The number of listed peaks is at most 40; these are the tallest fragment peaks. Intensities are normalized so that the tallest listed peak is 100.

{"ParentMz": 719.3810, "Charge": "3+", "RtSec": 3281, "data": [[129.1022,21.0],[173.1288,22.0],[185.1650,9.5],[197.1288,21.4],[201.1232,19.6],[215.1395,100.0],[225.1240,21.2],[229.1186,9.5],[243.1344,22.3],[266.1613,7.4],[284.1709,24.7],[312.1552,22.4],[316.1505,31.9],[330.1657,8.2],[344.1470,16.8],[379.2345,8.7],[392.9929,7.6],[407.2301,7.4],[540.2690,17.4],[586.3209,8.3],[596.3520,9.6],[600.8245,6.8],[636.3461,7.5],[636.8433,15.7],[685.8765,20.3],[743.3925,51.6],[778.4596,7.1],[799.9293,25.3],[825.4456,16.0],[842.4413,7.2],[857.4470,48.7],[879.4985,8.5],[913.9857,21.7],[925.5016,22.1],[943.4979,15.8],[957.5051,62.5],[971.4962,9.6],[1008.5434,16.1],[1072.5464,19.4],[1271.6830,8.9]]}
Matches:
  ELSLDLDVAKETVM[Oxidation]ALQHK, probability 0.99
Modifications: oxidation on M14
Calculated mass: 2155.1195 Da
Error: +0.8 ppm
Share of listed intensity explained: 87%
Protein match: Cas scaffolding protein family member 4 (CASS4, Q9NQ75)
What each peak is: 215.1395: a2+, 957.5051: y17++, 743.3925: y6+, 857.4470: y15++, 316.1505: int. SLD, 799.9293: y14++, 284.1709: y2+, 312.1552: b3-H2O+, 243.1344: b2+, 925.5016: y8-H2O+, 173.1288: int. LS-CO, 913.9857: y16++, 225.1240: b2-H2O+, 129.1022: y1-H2O+, 685.8765: y12++, 201.1232: int. LS, 1072.5464: y9+, 540.2690: b5-H2O+, 344.1470: int. DLD, 1008.5434: y9-CH4SO+, 825.4456: y15-CH4SO++, 943.4979: y8+, 596.3520: y5+, 229.1186: int. LD, 1271.6830: y11+, 330.1657: b3+, 636.3461: y11++, 266.1613: y2-H2O+, 778.4596: y7-CH4SO+, 600.8245: y10++

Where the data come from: The sample comes from Homo sapiens. Digestion was done with trypsin. Fragmented by HCD.